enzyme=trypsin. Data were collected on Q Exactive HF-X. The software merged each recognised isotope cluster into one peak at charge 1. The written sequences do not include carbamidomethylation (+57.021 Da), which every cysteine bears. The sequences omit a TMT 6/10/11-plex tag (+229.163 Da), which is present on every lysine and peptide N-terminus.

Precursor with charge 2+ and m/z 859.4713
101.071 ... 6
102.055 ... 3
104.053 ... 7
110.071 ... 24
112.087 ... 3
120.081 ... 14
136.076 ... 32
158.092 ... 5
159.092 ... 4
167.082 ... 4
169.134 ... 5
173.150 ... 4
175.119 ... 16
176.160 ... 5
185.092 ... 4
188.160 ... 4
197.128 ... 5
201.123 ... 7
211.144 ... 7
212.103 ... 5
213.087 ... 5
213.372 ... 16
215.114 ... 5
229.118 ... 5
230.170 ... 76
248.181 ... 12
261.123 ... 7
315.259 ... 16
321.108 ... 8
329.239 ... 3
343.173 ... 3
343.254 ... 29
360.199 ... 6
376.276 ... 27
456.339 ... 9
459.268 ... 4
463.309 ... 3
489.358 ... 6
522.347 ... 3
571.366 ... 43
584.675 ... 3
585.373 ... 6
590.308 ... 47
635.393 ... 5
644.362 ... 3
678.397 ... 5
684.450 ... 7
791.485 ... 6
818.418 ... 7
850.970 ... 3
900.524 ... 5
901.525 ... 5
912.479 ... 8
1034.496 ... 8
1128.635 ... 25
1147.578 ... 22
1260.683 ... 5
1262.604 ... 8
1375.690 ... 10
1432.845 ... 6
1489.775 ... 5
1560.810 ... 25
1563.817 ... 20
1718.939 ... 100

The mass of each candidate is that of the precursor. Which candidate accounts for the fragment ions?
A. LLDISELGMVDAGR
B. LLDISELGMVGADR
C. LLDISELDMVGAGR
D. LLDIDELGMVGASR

Answer: C
Looking at matched b and y ions, we get 11 for A, 11 for B, 15 for C and 9 for D.

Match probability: 99%
Peak identities: 175.119 = y1, 360.199 = y4, 459.268 = y5, 590.308 = y6, 818.418 = y8, 1034.496 = y10, 1147.578 = y11, 1262.604 = y12, 1375.690 = y13, 343.254 = b1, 456.339 = b2, 571.366 = b3, 684.450 = b4, 900.524 = b6, 1128.635 = b8, 158.092 = y1-NH3, 215.114 = y2-NH3, 343.173 = y4-NH3, 315.259 = a1, 102.055 = immonium E, 104.053 = immonium M, 112.087 = immonium R-NH3, 230.170 = whole tag, 901.525 = b6 M+1